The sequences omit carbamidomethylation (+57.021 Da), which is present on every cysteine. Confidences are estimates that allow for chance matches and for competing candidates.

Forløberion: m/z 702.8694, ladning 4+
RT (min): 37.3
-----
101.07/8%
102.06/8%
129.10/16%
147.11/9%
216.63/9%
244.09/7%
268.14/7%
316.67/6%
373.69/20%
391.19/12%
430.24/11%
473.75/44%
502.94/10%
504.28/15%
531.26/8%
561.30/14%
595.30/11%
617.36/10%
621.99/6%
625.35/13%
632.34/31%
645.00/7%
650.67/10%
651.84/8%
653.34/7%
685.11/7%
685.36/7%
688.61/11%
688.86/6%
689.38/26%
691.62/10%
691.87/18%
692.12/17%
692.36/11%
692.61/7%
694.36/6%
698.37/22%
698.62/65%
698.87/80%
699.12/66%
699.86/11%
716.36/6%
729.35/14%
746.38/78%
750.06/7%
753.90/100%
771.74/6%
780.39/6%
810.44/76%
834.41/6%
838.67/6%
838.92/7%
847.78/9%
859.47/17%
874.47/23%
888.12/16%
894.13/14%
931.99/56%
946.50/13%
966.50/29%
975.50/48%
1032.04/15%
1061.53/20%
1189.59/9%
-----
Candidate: [Gln->pyro-Glu]-QRVELLERELQELQDSLNAEREK
Estimated confidence: very strong
Runners-up: n/a
Modifications: cyclisation to pyroglutamate on the N-terminus | Bonds covered: 15 of 22 | Neutral mass: 2807.448 Da | Order not fixed by the main ion series: Q1-R2, V3-E4, L5-E7, R8-L10, R21-E22
Assignments: {"753.90": "b12++", "698.87": "p-NH3++++ 13C", "746.38": "y6", "810.44": "b13++", "699.12": "p-NH3++++ 13C2", "698.62": "p-NH3++++", "931.99": "b15++", "975.50": "b16++", "473.75": "y8++", "632.34": "y5", "966.50": "b16-H2O++", "689.38": "b11++", "874.47": "b14++", "698.37": "p-H2O++++", "373.69": "y6++", "1061.53": "y9", "859.47": "y7", "129.10": "y1-H2O", "888.12": "b22+++", "1032.04": "b17++", "561.30": "y4", "729.35": "y6-NH3", "625.35": "b10++", "946.50": "y8", "430.24": "y7++", "595.30": "y10++", "502.94": "b12+++", "650.67": "b16+++", "147.11": "y1", "216.63": "y3++", "1189.59": "y10", "847.78": "y21+++", "531.26": "y9++", "102.06": "imm(E)", "101.07": "imm(Q)", "651.84": "y11++", "244.09": "internal QD", "653.34": "y16+++", "750.06": "b19+++", "268.14": "b2", "716.36": "y12++", "771.74": "y19+++", "780.39": "y13++", "316.67": "y5++"}

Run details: Species sampled: Homo sapiens. Conditions of this sample: clinical group: histologically normal; time: fetal; material: ovary; extract: basic reversed-phase peptide fractionation; method: basic reversed-phase fractionation, LTQ Orbitrap Velos; fraction: 21. enzyme=trypsin. Fragmentation was carried out by HCD.